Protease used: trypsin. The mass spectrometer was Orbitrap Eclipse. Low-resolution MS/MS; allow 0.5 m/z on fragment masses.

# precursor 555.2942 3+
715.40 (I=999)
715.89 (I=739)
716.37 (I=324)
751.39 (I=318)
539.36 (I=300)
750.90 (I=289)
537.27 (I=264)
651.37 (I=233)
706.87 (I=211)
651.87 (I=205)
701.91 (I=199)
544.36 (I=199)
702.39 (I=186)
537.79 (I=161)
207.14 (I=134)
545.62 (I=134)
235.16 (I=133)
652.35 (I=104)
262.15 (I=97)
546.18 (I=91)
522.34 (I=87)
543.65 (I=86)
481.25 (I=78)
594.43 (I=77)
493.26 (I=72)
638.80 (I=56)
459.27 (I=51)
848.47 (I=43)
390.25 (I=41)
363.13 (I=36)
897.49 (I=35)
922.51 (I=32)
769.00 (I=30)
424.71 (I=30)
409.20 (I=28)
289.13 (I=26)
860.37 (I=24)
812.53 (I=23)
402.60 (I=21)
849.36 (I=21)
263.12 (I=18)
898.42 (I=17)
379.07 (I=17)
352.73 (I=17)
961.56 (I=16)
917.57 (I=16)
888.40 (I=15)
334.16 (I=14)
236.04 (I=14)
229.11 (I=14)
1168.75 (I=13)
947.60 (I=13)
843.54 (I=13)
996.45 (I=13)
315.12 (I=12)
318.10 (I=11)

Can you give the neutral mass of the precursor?
Using (m/z − 1.00728) × 3, the mass is 1662.861 Da.

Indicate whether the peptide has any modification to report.
Modifications to report: none.

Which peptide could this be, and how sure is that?
- YAQDIGVLLWKDDK - near certain

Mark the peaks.
207.14 [a2], 235.16 [b2], 262.15 [y2], 363.13 [b3], 459.27 [y7++], 537.27 [y9++], 651.37 [y11++], 701.91 [b12++], 706.87 [y12-NH3++ or y12-H2O++], 715.40 [y12++], 751.39 [y13++], 860.37 [b8], 917.57 [y7]